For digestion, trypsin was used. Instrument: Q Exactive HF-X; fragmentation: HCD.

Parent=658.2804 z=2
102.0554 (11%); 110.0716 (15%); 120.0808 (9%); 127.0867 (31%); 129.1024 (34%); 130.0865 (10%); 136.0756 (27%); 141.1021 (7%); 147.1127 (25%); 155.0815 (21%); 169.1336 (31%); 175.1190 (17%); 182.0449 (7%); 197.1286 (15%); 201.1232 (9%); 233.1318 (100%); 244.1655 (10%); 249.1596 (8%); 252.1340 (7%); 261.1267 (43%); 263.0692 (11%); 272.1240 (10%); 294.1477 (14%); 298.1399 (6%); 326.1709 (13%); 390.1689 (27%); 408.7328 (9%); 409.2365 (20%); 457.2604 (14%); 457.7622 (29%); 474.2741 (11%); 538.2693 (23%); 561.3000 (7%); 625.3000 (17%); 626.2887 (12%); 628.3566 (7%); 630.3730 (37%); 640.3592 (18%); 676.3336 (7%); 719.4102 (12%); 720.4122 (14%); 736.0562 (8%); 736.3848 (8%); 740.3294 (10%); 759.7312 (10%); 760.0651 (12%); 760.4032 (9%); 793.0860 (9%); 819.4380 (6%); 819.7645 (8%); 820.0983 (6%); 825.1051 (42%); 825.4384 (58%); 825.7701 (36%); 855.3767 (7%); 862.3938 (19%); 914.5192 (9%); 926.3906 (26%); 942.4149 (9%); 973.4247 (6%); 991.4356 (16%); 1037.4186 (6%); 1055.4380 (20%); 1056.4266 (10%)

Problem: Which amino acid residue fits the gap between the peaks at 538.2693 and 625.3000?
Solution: The separation is 87.0307, consistent with serine (S) at residue mass 87.0320.

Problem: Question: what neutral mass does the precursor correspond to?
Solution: 1314.546 Da, which is the difference m/z − 1.00728 multiplied by 2.

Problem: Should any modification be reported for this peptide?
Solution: Yes - oxidation on M1 and oxidation on M10.

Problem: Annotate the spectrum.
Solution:
ion	m/z
y1	147.1127
y2	294.1477
y4	538.2693
y5	625.3000
y6	740.3294
y8	926.3906
y9	1055.4380
b2	261.1267
b3	390.1689
y1-H2O	129.1024
y1-NH3	130.0865
y4-CH4SO	474.2741
y5-CH4SO	561.3000
y6-CH4SO	676.3336
y8-CH4SO	862.3938
y9-CH4SO	991.4356
y9-H2O	1037.4186
b2-CH4SO	197.1286
b3-CH4SO	326.1709
a2	233.1318
immonium E	102.0554
immonium F	120.0808

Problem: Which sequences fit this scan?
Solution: M[+15.9949]LEGEDSPFM[+15.9949]K
Match confidence: near certain, 99%
Alternatives: -

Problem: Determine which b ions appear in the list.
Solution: b2 and b3.

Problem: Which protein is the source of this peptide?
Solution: Glucokinase (Esi_0000_0270, D8LB65), residues 298 to 308.

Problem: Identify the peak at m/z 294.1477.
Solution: Assignment for m/z 294.1477: y2, i.e. the last 2 residues (MK), charge 1+.

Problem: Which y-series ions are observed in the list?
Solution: y1, y2, y4, y5, y6, y8 and y9.